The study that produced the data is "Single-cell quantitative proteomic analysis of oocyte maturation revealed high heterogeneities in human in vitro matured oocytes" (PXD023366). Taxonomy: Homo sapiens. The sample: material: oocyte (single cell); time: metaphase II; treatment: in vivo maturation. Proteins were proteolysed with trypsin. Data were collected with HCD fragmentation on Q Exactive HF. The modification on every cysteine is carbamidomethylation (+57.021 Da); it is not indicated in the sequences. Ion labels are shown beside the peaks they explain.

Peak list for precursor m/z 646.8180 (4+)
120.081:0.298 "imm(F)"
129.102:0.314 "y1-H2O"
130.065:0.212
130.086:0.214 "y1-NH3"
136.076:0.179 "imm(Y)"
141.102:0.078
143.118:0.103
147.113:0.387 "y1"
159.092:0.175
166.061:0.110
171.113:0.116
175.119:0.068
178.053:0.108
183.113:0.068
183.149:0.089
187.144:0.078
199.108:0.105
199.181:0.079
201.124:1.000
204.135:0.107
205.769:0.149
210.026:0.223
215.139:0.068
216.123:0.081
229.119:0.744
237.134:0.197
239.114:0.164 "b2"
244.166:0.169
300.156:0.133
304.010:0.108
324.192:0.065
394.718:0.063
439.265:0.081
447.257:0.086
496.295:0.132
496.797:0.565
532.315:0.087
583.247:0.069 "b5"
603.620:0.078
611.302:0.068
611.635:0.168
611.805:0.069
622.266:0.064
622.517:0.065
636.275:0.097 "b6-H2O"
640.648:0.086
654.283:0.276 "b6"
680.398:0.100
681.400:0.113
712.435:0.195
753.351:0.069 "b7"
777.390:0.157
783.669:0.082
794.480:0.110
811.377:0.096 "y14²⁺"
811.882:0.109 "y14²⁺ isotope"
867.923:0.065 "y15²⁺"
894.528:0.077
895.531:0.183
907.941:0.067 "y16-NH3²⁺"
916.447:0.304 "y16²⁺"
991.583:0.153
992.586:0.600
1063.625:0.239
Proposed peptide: THTQDAVPLTLGQEFSGYVQQVK with a potassium ion in place of a proton (+37.956 Da) (unlocalised)
Match confidence: 40%
Not ruled out: nothing close
Measured neutral mass: 2583.243 Da